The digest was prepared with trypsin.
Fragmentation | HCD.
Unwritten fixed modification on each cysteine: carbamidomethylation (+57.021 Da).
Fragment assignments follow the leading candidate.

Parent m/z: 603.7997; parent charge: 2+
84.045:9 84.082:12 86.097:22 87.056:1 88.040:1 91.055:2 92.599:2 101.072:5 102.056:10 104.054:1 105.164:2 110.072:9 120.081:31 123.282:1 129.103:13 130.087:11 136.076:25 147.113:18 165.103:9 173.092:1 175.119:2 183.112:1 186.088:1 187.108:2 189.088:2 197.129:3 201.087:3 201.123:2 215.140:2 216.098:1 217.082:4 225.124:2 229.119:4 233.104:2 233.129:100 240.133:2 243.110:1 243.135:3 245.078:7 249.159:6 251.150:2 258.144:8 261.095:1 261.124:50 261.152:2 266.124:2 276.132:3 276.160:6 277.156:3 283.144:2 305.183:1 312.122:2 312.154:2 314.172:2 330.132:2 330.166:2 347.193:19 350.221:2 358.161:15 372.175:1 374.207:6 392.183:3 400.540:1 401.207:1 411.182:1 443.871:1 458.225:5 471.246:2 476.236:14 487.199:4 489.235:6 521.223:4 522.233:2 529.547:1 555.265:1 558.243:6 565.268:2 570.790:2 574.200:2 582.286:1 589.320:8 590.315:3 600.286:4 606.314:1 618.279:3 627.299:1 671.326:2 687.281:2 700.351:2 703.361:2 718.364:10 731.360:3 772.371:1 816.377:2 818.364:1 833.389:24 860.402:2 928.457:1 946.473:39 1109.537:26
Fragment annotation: y1 +K = 147.113 | y3 +AE = 347.193 | y4 +E = 476.236 | y5 +I = 589.320 | y6 +E = 718.364 | y7 +D = 833.389 | y8 +L = 946.473 | y9 +Y = 1109.537 | b2 +PY = 261.124 | b3 +L = 374.207 | b4 +D = 489.235 | b5 +E = 618.279 | b6 +I = 731.360 | b7 +E = 860.402 | y1-H2O = 129.103 | y1-NH3 = 130.087 | y2-H2O = 258.144 | y3-NH3 = 330.166 | y4-H2O = 458.225 | y6-H2O = 700.351 | y8-H2O = 928.457 | b2-H2O = 243.110 | a2 = 233.129 | int EA-CO = 173.092 | int EA = 201.087 | int LD-CO = 201.123 | int EI-CO = 215.140 | int DE-CO = 217.082 | int EI-H2O = 225.124 | int LD = 229.119 | int EI = 243.135 | int DE = 245.078 | int YL-CO = 249.159 | int YL = 277.156 | int EAE-H2O = 312.122 | int IEA = 314.172 | int EAE = 330.132 | int LDE = 358.161 | int EIE = 372.175 | int YLD = 392.183 | int LDEI = 471.246 | int YLDE = 521.223 | imm. E-H2O = 84.045 | imm. K-NH3 = 84.082 | imm. L/I = 86.097 | imm. D = 88.040 | imm. E = 102.056 | imm. Y = 136.076
Putative IDs:
* PYLDEIEAEK (0.99)
Theoretical neutral mass: 1205.5816 Da
Precursor mass error: +2.7 ppm
Backbone bonds with an ion: 8 of 9